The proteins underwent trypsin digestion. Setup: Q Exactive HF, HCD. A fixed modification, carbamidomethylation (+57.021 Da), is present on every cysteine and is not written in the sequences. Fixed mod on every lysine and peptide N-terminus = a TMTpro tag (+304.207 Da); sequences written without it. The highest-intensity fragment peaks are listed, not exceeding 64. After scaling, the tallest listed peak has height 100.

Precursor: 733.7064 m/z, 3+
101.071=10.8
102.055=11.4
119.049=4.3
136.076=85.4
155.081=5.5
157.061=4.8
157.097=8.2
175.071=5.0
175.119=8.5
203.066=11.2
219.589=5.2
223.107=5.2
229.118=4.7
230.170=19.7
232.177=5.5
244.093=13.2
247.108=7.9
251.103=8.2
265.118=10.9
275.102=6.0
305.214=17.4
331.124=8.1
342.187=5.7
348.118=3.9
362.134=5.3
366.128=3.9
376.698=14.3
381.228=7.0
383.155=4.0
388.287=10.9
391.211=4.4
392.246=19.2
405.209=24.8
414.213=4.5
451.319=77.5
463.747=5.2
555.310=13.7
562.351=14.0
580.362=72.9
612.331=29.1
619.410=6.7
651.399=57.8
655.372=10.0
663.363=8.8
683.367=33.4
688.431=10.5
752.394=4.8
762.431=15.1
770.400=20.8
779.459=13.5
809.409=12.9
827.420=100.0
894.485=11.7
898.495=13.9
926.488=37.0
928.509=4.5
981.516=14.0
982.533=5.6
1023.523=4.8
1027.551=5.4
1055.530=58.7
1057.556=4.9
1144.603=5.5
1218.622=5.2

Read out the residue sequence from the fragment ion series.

In neutral form, the 3+ precursor at m/z 733.7064 has a mass of 2198.097 Da.

y fragments, read from the C-terminus, starting with one water and one proton (19.018):
y1 451.319: +432.301 = K(+304.21)
y2 580.362: +129.043 = E
y3 651.399: +71.037 = A
y4 779.459: +128.060 = Q
y5 894.485: +115.026 = D
y6 981.516: +87.031 = S
Difference between MH+ and the last y ion: 1217.59 = a gap (residues unknown)

b series, read from the N-terminus, starting from a proton (1.007):
b1 392.246: +391.239 = S with the terminal +304.21
b2 555.310: +163.064 = Y
b3 612.331: +57.021 = G
b4 683.367: +71.036 = A
b5 770.400: +87.033 = S
b6 827.420: +57.020 = G
b7 926.488: +99.068 = V
b8 1055.530: +129.042 = E

Between the cleavages of b 1055.530 and y 981.516, by the precursor mass: 163.07 = Y

Peptide matched to the spectrum: SYGASGVEYSDQAEK, computed mass 2198.099 Da.

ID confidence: 0.99
What each peak is: y1 451.319 | y2 580.362 | y3 651.399 | y4 779.459 | y5 894.485 | y6 981.516 | b1 392.246 | b2 555.310 | b3 612.331 | b4 683.367 | b5 770.400 | b6 827.420 | b7 926.488 | b8 1055.530 | y2-H2O 562.351 | y4-NH3 762.431 | y4-H2O++ 381.228 | b5-H2O 752.394 | b6-H2O 809.409 | a4 655.372 | a7 898.495 | int GV 157.097 | int SD-CO 175.071 | int SD 203.066 | int YS-CO 223.107 | int VE 229.118 | int DQ 244.093 | int YS 251.103 | int SDQ 331.124 | int YSD-H2O 348.118 | int YSD 366.128 | Q immonium 101.071 | E immonium 102.055 | Y immonium 136.076 | tag ion 305.214